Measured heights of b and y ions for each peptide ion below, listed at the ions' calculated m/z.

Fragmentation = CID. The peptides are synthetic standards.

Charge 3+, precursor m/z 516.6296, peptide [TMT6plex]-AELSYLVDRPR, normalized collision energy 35
175.12 23 y1+
214.64 100 y3++
272.17 31 y2+
301.21 4 b1+
321.69 8 y5++
378.23 11 y6++
428.27 21 y3+
430.25 25 b2+
459.76 5 y7++
543.33 29 b3+
559.82 18 y9++
624.34 16 y10++
630.37 48 b4+
638.86 36 b9++
642.37 21 y5+
687.38 29 b10++
755.45 6 y6+
793.43 57 b5+
906.51 23 b6+
1005.58 5 b7+
1120.61 62 b8+

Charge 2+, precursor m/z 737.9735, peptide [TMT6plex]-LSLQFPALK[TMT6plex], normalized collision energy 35
343.25 16 b1+
376.28 20 y1+
402.76 3 y5++
430.29 18 b2+
489.36 12 y2+
543.37 18 b3+
560.40 8 y3+
657.45 100 y4+
671.43 59 b4+
804.52 43 y5+
818.50 62 b5+
915.55 14 b6+
932.58 18 y6+
986.59 10 b7+
1045.66 13 y7+
1099.67 16 b8+
1132.69 31 y8+

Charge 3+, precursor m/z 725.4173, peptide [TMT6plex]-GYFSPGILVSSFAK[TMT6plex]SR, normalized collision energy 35
262.15 2 y2+
287.19 9 b1+
345.73 3 y4++
450.26 24 b2+
462.78 14 y6++
506.29 16 y7++
555.83 31 y8++
597.32 33 b3+
612.37 34 y9++
619.41 17 y3+
684.36 67 b4+
690.45 36 y4+
697.42 26 y11++
745.95 43 y12++
789.46 34 y13++
837.51 22 y5+
838.43 86 b6+
863.00 29 y14++
924.55 36 y6+
944.53 22 y15++
951.51 78 b7+
957.05 10 b14++
1000.57 55 b15++
1011.58 100 y7+
1064.60 29 b8+
1110.65 40 y8+
1163.67 7 b9+
1223.73 22 y9+
1250.70 2 b10+
1336.81 3 y10+
1393.84 2 y11+
1490.89 10 y12+
1577.92 2 y13+

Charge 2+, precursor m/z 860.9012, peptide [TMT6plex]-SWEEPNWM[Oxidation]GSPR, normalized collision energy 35
632.32 43 b3+
761.37 100 b4+
960.44 43 y8+
1089.48 14 y9+

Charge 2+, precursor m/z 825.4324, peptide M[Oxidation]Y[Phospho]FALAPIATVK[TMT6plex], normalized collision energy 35
376.28 21 y1+
391.07 3 b2+
475.34 4 y2+
538.14 4 b3+
576.39 11 y3+
609.18 7 b4+
630.40 2 y10++
647.43 11 y4+
722.26 18 b5+
760.51 2 y5+
793.30 64 b6+
857.57 100 y6+
928.60 29 y7+
1003.44 5 b8+
1041.69 7 y8+
1074.47 6 b9+
1112.72 4 y9+
1175.52 2 b10+
1259.79 2 y10+
1274.59 10 b11+

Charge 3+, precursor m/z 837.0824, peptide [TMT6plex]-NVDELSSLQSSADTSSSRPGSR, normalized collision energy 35
330.18 5 y6++
344.21 23 b1+
373.70 5 y7++
416.23 74 y4+
417.21 18 y8++
443.28 21 b2+
467.74 3 y9++
525.25 10 y10++
558.31 100 b3+
560.77 10 y11++
572.33 10 y5+
604.29 8 y12++
647.80 21 y13++
659.36 18 y6+
687.35 87 b4+
711.83 5 y14++
746.39 13 y7+
768.37 10 y15++
800.44 79 b5+
811.89 23 y16++
855.41 18 y17++
887.47 31 b6+
911.95 38 y18++
934.47 28 y9+
974.50 38 b7+
976.47 92 y19++
1033.98 54 y20++
1047.51 87 b18++
1049.50 10 y10+
1083.52 26 y21++
1087.58 28 b8+
1096.04 3 b19++
1120.53 8 y11+
1124.55 5 b20++
1168.06 44 b21++
1207.57 3 y12+
1215.64 26 b9+
1294.60 13 y13+
1302.67 8 b10+
1389.71 5 b11+
1422.66 5 y14+
1460.74 5 b12+
1575.77 77 b13+

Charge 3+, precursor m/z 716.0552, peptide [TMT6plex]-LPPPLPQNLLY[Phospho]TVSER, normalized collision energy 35
304.16 6 y2+
343.25 17 b1+
391.19 13 y3+
440.31 4 b2+
474.22 7 y7++
490.26 16 y4+
530.76 6 y8++
537.36 3 b3+
587.78 9 y9++
591.31 19 y5+
634.41 6 b4+
651.81 7 y10++
700.33 86 y11++
747.50 100 b5+
805.40 3 y13++
834.34 35 y6+
844.55 2 b6+
853.93 1 y14++
902.46 4 y15++
947.42 42 y7+
972.61 5 b7+
1060.51 6 y8+
1086.65 3 b8+
1174.55 4 y9+
1199.73 4 b9+
1399.66 2 y11+

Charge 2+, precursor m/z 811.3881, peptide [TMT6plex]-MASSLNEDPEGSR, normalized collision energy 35
319.17 9 y3+
361.21 3 b1+
432.25 3 b2+
519.28 4 b3+
545.27 97 y5+
606.31 3 b4+
660.29 3 y6+
719.40 4 b5+
789.34 2 y7+
833.44 2 b6+
903.38 2 y8+
962.48 8 b7+
1016.46 1 y9+
1077.51 100 b8+
1103.50 2 y10+
1190.53 3 y11+
1261.57 4 y12+
1303.60 4 b10+

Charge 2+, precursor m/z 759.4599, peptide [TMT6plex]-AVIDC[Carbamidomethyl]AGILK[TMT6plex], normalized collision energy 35
301.21 21 b1+
376.28 45 y1+
400.28 31 b2+
489.36 29 y2+
513.36 24 b3+
559.83 2 y8++
602.44 9 y3+
609.36 1 y9++
628.39 100 b4+
659.47 35 y4+
730.50 24 y5+
788.42 14 b5+
859.45 17 b6+
890.53 97 y6+
916.48 20 b7+
1005.56 42 y7+
1029.56 32 b8+
1118.64 38 y8+
1142.64 37 b9+
1217.71 24 y9+

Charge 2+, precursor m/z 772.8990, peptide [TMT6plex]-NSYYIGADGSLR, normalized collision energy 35
288.20 2 y2+
344.21 9 b1+
431.25 11 b2+
432.26 100 y4+
547.28 4 y5+
594.31 18 b3+
601.30 1 y11++
618.32 16 y6+
675.34 19 y7+
757.37 38 b4+
788.43 12 y8+
870.46 29 b5+
927.48 11 b6+
951.49 18 y9+
998.51 11 b7+
1113.54 90 b8+
1114.55 49 y10+
1170.56 3 b9+
1201.58 13 y11+
1257.59 6 b10+
1370.68 5 b11+

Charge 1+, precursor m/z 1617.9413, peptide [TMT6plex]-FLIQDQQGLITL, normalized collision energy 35
490.32 3 b2+
603.41 7 b3+
731.47 10 b4+
846.49 36 b5+
974.55 10 b6+
1102.61 22 b7+
1159.63 18 b8+
1241.71 1 y11+
1272.71 64 b9+
1385.80 100 b10+
1486.85 32 b11+